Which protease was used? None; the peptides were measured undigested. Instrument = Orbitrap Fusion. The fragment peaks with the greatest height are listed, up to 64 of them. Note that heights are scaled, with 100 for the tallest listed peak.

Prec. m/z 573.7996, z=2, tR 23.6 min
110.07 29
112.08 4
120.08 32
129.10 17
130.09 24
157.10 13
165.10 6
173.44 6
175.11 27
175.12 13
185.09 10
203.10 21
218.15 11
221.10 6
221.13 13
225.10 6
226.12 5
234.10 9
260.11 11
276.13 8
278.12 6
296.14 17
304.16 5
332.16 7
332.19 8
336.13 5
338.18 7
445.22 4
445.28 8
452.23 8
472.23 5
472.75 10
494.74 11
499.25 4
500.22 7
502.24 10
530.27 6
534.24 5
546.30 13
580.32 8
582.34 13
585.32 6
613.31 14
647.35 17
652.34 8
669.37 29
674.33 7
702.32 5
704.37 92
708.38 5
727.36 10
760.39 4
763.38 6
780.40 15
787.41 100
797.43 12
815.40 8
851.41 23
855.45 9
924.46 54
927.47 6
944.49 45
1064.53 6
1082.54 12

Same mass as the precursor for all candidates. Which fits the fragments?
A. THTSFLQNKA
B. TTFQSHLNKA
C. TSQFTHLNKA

B
Per candidate, the matched b and y ions number 3 for A, 11 for B and 6 for C.

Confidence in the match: 0.99
Ion assignments: y2 (218.15), y3 (332.19), y4 (445.28), y5 (582.34), y6 (669.37), y7 (797.43), y8 (944.49), y8++ (472.75), b2 (203.10), b6 (702.32), b7 (815.40), y6-NH3 (652.34), y7-NH3 (780.40), y8-NH3 (927.47), b2-H2O (185.09), b3-H2O (332.16), a2 (175.11), a6 (674.33), a7 (787.41), int(SHL) (338.18), int(SHLN) (452.23), int(FQSH) (500.22), immonium H (110.07), immonium F (120.08)